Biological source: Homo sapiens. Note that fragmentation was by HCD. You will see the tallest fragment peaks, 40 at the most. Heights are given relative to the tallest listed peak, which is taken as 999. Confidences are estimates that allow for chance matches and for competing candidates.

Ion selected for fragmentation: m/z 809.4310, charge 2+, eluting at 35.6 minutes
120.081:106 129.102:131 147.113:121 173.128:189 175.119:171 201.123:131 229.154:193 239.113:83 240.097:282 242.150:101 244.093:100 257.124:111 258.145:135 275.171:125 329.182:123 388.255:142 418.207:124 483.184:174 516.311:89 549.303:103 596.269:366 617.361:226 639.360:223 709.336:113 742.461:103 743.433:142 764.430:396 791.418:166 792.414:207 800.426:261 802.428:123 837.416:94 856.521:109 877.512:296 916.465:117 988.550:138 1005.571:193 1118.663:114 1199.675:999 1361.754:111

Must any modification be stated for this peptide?
No modification to report.

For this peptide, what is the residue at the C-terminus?
The residue is lysine (K).

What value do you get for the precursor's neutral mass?
1616.847 Da, i.e. (m/z − 1.00728) × 2.

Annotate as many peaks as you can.
y1: 147.11
y2: 275.17
y3: 388.26
y4: 516.31
y5: 617.36
y6: 764.43
y7: 877.51
y8: 1005.57
y9: 1118.66
y11: 1361.75
b2: 257.12
y1-H2O: 129.10
y2-NH3: 258.15
y8-NH3: 988.55
b2-H2O: 239.11
b2-NH3: 240.10
b4-NH3: 483.18
b5-NH3: 596.27
b7-NH3: 837.42
precursor-H2O^2: 800.43
internal LQ: 242.15
internal EN: 244.09
immonium F: 120.08

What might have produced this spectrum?
QQENLQIFTQLQK
Estimated probability: 99%

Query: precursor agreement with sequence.
We calculate m/z 809.4334, so the error is -2.9 ppm.

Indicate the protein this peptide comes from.
Serine/threonine-protein kinase Nek9 (NEK9, Q8TD19), residues 917 to 929.

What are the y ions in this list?
y1, y2, y3, y4, y5, y6, y7, y8, y9 and y11.